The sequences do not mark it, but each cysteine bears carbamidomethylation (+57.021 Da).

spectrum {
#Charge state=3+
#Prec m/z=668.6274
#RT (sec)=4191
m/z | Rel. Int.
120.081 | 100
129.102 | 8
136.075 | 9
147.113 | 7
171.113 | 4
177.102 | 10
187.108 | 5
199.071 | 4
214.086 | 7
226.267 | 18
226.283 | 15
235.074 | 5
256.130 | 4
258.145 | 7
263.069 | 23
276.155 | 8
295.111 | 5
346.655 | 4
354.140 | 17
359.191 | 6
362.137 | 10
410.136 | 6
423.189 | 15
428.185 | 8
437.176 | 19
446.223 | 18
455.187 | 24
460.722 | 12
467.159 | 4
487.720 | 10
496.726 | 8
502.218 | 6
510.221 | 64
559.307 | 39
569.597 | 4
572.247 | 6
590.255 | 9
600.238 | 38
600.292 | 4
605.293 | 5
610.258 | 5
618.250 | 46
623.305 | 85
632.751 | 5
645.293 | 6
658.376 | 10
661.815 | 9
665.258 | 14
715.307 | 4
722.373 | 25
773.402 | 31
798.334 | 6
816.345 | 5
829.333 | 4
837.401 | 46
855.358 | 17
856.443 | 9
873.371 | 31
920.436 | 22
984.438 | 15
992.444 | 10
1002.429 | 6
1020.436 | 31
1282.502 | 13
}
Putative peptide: TDHTYPTGFM[Oxidation]DVISM[Oxidation]EK, very strong, 99%
PTMs: oxidation on M10 and oxidation on M15
Calculated mass: 2002.8652 Da
Backbone bonds with an ion: 14 of 16
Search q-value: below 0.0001
Protein: 40S ribosomal protein S4 (CHLRE_06g308250v5, A8IMP6)
Position in protein: 78-94
Residues the ladder does not order: T1-H3
Fragment ions: F immonium 120.08; y1-H2O 129.10; Y immonium 136.08; y1 147.11; b2-H2O 199.07; int SM[Oxidation] 235.07; int PTG 256.13; y2-H2O 258.15; int M[Oxidation]D 263.07; y2 276.16; int FM[Oxidation] 295.11; b3 354.14; y3-CH4SO 359.19; int M[Oxidation]DV 362.14; int FM[Oxidation]D 410.14; y3 423.19; b8-H2O^2 428.19; b4-H2O 437.18; y4-CH4SO 446.22; b4 455.19; int GFM[Oxidation]D 467.16; y4 510.22; y5-CH4SO 559.31; a5 590.26; b5-H2O 600.24; y5-H2O 605.29; b5 618.25; y5 623.31; b11-H2O^2 632.75; y11^2 645.29; y6-CH4SO 658.38; int PTGFM[Oxidation]D 665.26; b6 715.31; y6 722.37; y7-CH4SO 773.40; b7-H2O 798.33; b7 816.35; y7 837.40; b8-H2O 855.36; b8 873.37; y8-CH4SO 920.44; y8 984.44; a9 992.44; b9-H2O 1002.43; b9 1020.44; b11 1282.50

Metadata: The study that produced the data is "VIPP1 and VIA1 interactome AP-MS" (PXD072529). The study's record names Synechocystis sp. PCC 6803 and Chlamydomonas reinhardtii. Sample details: extract: co-immunoprecipitation eluate, in-gel trypsin digest. Proteins were cut into peptides with trypsin. Fragmentation was done with HCD.